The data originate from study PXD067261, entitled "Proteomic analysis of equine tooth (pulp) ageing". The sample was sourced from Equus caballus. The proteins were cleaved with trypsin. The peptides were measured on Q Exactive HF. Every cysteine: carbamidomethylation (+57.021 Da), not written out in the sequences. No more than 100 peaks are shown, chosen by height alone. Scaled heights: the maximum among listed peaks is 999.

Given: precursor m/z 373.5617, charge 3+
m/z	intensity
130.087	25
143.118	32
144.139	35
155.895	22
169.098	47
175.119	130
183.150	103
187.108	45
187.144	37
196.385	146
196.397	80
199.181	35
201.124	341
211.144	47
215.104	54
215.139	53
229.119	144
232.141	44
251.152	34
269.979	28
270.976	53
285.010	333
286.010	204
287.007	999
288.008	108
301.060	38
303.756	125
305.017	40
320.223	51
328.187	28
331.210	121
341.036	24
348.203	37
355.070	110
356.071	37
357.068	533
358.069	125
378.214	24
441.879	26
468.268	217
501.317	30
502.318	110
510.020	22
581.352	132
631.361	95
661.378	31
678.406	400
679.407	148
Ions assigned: 175.119: y_1 | 232.141: y_2 | 331.210: y_3 | 468.268: y_4 | 581.352: y_5 | 678.406: y_6 | 215.104: b_2 | 328.187: b_3 | 661.378: y_6-NH3 | 187.108: a_2 | 348.203: int PLH | 679.407: y_6 isotope
Possible sequences:
  VDLLPLHVGR - confident
Mass error: +2.2 ppm
Explained intensity: 24%
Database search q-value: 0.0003
Protein's organism: Equus caballus
Observed mass: 1117.663 Da